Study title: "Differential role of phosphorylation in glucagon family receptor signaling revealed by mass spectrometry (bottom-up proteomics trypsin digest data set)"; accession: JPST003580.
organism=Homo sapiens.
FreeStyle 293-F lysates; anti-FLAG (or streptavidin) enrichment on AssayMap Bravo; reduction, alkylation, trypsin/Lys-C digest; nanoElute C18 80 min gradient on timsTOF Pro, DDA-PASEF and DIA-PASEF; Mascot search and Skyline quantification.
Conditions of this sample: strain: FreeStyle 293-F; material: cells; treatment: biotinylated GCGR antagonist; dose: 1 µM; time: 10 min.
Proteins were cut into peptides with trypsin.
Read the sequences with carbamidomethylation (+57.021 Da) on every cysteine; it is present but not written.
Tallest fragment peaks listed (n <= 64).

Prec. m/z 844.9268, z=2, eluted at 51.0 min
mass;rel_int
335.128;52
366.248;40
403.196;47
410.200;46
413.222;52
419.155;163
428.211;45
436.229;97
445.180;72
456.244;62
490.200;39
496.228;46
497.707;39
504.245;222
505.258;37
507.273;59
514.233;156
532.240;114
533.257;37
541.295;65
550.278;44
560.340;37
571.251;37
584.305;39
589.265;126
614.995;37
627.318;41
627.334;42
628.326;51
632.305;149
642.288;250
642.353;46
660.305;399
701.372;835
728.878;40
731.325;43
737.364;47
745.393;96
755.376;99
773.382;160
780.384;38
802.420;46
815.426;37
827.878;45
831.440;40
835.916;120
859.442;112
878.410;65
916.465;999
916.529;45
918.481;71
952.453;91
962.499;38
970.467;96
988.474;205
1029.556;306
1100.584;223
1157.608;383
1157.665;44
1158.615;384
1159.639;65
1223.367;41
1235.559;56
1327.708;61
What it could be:
1. TMEGIGAIGGTPPAFNR (confidence 0.99)
Calculated mass: 1687.8352 Da
Precursor mass error: +2.3 ppm
Bonds covered: 12 of 16
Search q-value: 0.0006
From protein: Non-POU domain-containing octamer-binding protein (NONO, Q15233)
Organism: Homo sapiens
Fragment ions:
* 436.229 = y3+
* 507.273 = y4+
* 701.372 = y6+
* 802.420 = y7+
* 859.442 = y8+
* 916.465 = y9+
* 1029.556 = y10+
* 1100.584 = y11+
* 1157.608 = y12+
* 1327.708 = y14+
* 728.878 = y15++
* 419.155 = b4+
* 532.240 = b5+
* 589.265 = b6+
* 660.305 = b7+
* 773.382 = b8+
* 988.474 = b11+
* 627.334 = y13-NH3++
* 514.233 = b5-H2O+
* 571.251 = b6-H2O+
* 642.288 = b7-H2O+
* 755.376 = b8-H2O+
* 970.467 = b11-H2O+
* 504.245 = a5+
* 632.305 = a7+
* 745.393 = a8+
* 835.916 = precursor-H2O++
* 1158.615 = y12+ 13C